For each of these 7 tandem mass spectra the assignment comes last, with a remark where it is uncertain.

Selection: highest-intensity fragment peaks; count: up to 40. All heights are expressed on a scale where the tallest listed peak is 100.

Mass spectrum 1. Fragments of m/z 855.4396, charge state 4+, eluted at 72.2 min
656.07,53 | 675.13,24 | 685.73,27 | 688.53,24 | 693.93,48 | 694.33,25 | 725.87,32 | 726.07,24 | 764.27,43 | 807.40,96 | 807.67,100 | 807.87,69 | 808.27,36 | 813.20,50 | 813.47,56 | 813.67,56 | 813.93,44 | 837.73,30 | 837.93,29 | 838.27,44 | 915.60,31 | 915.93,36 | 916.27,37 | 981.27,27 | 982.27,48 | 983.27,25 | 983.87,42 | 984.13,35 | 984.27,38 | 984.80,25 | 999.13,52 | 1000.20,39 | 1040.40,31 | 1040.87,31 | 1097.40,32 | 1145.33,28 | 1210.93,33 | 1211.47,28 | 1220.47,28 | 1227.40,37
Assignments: nothing assigned
Ranking: no reliable match

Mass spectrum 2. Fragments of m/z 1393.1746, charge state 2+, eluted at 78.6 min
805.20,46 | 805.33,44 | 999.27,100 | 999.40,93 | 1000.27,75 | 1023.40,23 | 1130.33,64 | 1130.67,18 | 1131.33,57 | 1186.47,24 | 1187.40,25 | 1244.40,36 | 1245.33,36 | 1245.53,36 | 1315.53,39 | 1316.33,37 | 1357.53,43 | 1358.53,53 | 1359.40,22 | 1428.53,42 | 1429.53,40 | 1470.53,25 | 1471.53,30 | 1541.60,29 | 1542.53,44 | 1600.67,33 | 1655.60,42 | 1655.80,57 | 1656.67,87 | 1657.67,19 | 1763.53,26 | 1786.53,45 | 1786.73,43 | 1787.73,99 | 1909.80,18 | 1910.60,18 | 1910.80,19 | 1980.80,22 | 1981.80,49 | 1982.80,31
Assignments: y(8) (999.27), y(9) (1130.33), y(10) (1244.40), y(11) (1357.53), y(12) (1470.53), y(15) (1909.80), y(16) (1980.80), b(4) (805.20), b(6) (1023.40), b(7) (1186.47), b(8) (1315.53), b(9) (1428.53), b(10) (1541.60), b(11) (1655.80), b(12) (1786.53), y(10) 13C (1245.33), b(8) 13C (1316.33), b(9) 13C (1429.53), y(15) 13C (1910.60)
Ranking:
1) (tmtpro)-EQQN(deam)AFYEILNMPNLNEEQR, moderate, 65%
2) (tmtpro)-EQ(deam)QNAFYEILNMPNLNEEQR, very low, 10%
3) (tmtpro)-EQQ(deam)NAFYEILNMPNLNEEQR, very low, 10%
Localization is not certain.
Protein match: Immunoglobulin G-binding protein A (spa, P38507)
Protein positions: 161-180

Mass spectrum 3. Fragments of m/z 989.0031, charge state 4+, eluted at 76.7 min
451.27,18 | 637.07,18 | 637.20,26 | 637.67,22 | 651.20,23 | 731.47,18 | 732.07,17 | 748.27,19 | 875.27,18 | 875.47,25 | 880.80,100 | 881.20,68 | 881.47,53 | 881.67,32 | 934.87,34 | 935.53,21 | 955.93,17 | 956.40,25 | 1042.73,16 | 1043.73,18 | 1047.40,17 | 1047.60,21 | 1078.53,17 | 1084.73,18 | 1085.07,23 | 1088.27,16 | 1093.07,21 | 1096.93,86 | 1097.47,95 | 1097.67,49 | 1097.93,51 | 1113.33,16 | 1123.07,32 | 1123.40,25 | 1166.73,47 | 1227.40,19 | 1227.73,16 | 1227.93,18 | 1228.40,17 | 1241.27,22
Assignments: y(1) (451.27), y(3) (651.20), y(7) (1097.67), y(13)²⁺ (934.87), y(16)²⁺ (1096.93), y(18)²⁺ (1227.40), y(5)-H2O (875.47)
Ranking:
1) (tmtpro)-DQQSAFYEILNM(ox)PNLNEEQRN(deam)GFIQ(deam)SLK(tmtpro), very low, 30%
2) (tmtpro)-DQQSAFYEILNM(ox)PNLN(deam)EEQRN(deam)GFIQSLK(tmtpro), very low, 5%
3) (tmtpro)-DQQSAFYEILNM(ox)PNLN(deam)EEQRNGFIQ(deam)SLK(tmtpro), very low, 5%
4) (tmtpro)-DQQSAFYEILN(deam)M(ox)PNLNEEQRN(deam)GFIQSLK(tmtpro), very low, 5%
Localization is not certain.

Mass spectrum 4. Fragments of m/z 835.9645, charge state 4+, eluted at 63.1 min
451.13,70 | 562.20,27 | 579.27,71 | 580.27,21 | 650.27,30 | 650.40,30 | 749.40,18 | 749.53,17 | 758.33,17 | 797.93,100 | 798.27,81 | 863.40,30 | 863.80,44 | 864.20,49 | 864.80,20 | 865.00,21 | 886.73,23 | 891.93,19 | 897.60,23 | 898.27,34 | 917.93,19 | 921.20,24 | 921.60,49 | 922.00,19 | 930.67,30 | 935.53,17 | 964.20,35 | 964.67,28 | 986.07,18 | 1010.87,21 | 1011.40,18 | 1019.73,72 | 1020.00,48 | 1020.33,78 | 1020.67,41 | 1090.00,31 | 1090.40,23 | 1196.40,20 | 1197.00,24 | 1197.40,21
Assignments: y(1) (451.13), y(2) (579.27), y(3) (650.27), b(10)²⁺ (863.80), b(13)²⁺ (1020.33), b(15)²⁺ (1090.00), b(17)²⁺ (1197.00), y(2)-NH3 (562.20), b(13)-H2O²⁺ (1010.87), y(2) 13C (580.27)
Ranking:
1) (tmtpro)-NGFIQSLK(tmtpro)DDPSQS(-h2o)ANVLGEAQK(tmtpro), low, 50%
2) (tmtpro)-NGFIQSLK(tmtpro)DDPS(-h2o)QSANVLGEAQK(tmtpro), very low, 25%
Localization is not certain.

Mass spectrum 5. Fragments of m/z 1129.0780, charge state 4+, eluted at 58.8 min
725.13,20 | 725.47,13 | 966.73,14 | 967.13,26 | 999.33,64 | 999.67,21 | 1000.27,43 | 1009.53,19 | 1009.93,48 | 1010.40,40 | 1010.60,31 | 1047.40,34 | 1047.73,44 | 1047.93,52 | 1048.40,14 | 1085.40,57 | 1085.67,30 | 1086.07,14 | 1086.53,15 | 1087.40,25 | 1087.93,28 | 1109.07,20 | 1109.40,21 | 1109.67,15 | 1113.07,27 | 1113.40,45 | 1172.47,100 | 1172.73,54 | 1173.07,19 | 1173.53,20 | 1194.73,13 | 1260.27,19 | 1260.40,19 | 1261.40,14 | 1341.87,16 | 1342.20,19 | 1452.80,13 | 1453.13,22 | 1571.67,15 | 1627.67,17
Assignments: nothing assigned
Ranking: not identified

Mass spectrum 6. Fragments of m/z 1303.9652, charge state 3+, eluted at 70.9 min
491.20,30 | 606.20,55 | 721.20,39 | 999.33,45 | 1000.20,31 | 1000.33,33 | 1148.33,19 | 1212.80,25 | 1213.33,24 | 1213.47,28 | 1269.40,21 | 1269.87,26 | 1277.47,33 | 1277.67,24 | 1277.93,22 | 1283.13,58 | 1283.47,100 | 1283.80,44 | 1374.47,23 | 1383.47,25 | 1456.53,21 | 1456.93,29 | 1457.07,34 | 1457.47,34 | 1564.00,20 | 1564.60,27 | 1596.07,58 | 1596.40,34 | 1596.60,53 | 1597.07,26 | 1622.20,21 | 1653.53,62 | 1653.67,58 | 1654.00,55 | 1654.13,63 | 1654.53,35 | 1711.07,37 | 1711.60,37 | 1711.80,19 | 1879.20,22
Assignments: y(8) (999.33), b(2) (491.20), b(3) (606.20), b(4) (721.20), b(14)²⁺ (1148.33), b(15)²⁺ (1212.80), b(16)²⁺ (1269.40), b(19)²⁺ (1456.53), b(9)-H2O (1653.67), y(8) 13C (1000.20)
Ranking:
1) (tmtpro)-ADN(deam)N(deam)FNK(tmtpro)EQQNAFYEILNM(ox)PNLNEEQR, very low, 30%

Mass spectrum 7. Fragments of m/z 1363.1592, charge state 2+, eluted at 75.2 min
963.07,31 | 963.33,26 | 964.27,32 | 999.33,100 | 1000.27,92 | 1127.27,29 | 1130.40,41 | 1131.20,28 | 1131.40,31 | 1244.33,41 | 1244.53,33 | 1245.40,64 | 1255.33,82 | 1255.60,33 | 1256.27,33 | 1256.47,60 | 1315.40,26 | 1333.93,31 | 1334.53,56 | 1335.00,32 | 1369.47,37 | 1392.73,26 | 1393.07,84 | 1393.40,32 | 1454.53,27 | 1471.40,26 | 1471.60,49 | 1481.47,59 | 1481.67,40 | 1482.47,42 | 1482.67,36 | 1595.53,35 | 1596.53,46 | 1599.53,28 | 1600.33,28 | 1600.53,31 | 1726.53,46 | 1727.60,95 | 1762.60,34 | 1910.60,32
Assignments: y(8) (999.33), y(9) (1130.40), y(10) (1244.33), y(13) (1599.53), y(14) (1762.60), b(6) (963.07), b(8) (1255.33), b(10) (1481.47), b(11) (1595.53), b(12) (1726.53), y(9) 13C (1131.20)
Ranking:
1) (tmtpro)-DQQS(-h2o)AFYEILNMPNLNEEQR, very low, 25%
2) (tmtpro)-D(-h2o)QQSAFYEILNMPNLNEEQR, very low, 10%
Localization is not certain.

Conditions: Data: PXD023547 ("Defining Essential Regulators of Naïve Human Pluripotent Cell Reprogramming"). The sample material stems from Homo sapiens. The study identifies regulators of human primed-to-naïve pluripotent stem cell reprogramming using a genome-wide CRISPR screen. The mass spectrometry part uses qPLEX-RIME to compare chromatin-bound interactors of the PRC1.3 subunit PCGF3 in primed cells, primed cells after 48 hours in 5i/L/A reprogramming medium, naïve cells and primed cells lacking PCGF3/5, multiplexed with TMT 16-plex. Recorded for this sample: material: pluripotent stem cell chromatin; extract: anti-PCGF3+5 chromatin immunoprecipitation (RIME). The enzyme used for digestion was trypsin. The instrument in this experiment was Orbitrap Fusion Lumos; ions were fragmented by CID. Fragment tolerance: 0.5 m/z.